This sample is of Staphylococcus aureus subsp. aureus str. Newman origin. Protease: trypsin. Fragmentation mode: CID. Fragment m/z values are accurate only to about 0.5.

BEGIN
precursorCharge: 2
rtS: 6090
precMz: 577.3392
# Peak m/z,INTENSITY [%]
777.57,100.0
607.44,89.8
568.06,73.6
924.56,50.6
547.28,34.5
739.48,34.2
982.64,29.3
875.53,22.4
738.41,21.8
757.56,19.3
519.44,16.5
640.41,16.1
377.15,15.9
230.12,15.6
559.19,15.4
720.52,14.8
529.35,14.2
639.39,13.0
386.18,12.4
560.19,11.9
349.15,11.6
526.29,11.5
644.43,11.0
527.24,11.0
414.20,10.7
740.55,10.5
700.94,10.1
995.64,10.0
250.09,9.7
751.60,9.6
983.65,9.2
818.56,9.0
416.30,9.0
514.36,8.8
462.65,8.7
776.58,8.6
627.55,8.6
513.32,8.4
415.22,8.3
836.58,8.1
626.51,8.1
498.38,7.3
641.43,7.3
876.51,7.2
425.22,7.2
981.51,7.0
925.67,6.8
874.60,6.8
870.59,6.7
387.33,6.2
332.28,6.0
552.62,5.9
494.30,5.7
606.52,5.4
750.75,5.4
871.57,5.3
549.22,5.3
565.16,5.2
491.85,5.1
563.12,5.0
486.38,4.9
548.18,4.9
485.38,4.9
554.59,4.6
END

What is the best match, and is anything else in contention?
TGAFGIPLIEK(+8) [0.99]

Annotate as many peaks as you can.
230.12 b3, 349.15 a4, 377.15 b4, 416.30 b5-H2O, 498.38 y9++, 529.35 b6-H2O, 547.28 b6, 548.18 b6 isotope, 568.06 parent-H2O++, 607.44 y5, 644.43 b7, 720.52 y6, 739.48 b8-H2O, 740.55 b8-H2O isotope, 757.56 b8, 777.57 y7, 870.59 b9, 924.56 y8, 925.67 y8 isotope, 981.51 b10-H2O, 995.64 y9

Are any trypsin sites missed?
There are none.

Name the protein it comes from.
DEAD-box ATP-dependent RNA helicase CshA (cshA, Q99SH6), residues 53 to 63.